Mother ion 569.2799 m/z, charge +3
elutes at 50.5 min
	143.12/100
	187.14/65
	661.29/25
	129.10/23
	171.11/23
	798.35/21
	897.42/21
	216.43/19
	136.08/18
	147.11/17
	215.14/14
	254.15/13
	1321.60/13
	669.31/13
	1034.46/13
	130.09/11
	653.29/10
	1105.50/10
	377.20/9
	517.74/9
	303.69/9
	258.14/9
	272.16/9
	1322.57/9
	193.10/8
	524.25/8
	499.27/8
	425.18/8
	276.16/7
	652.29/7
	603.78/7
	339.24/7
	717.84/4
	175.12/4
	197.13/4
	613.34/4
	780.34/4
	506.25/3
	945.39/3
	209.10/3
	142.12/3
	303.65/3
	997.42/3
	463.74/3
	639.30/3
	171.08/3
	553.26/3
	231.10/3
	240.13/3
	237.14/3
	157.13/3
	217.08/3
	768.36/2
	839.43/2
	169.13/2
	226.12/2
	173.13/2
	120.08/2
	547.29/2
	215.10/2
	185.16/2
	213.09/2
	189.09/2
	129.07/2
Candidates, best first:
- GITIN[Deamidated]TAHVEYETEK - firm
Modified residues: deamidation on N5 | Calculated mass: 1704.8206 Da | Backbone bonds with an ion: 13 of 14 | Taxon: Streptococcus mutans | Precursor neutral mass: 1704.818 Da | Stretches of unproven order: G1-I2
Fragment ions:
ion	m/z
a2	143.12
internal-IT-CO	187.14
y11++	661.29
y1-H2O	129.10
b2	171.11
y6	798.35
y7	897.42
immonium Y	136.08
y1	147.11
internal-IT	215.14
b3-H2O	254.15
y11	1321.60
y5	669.31
y8	1034.46
y1-NH3	130.09
y9	1105.50
y3	377.20
y8++	517.74
y2-H2O	258.14
b3	272.16
internal-N[Deamidated]TAH	425.18
y2	276.16
y5-NH3	652.29
y10++	603.78
y12++	717.84
internal-IT-H2O	197.13
y6-H2O	780.34
y4	506.25
internal-AH	209.10
y9++	553.26
internal-ET	231.10
internal-HV	237.14
internal-N[Deamidated]T	217.08
y13++	768.36
internal-ET-H2O	213.09
internal-N[Deamidated]T-CO	189.09

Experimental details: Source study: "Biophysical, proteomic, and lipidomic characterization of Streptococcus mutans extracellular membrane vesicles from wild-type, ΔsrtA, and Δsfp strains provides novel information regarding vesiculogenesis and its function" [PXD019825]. Sample source (organism): Streptococcus mutans serotype C. Sample details: material: cytoplasmic membrane; medium: Terleckyj defined medium; genotype: wild type. The digestion used trypsin. Analysis was carried out on Q Exactive HF.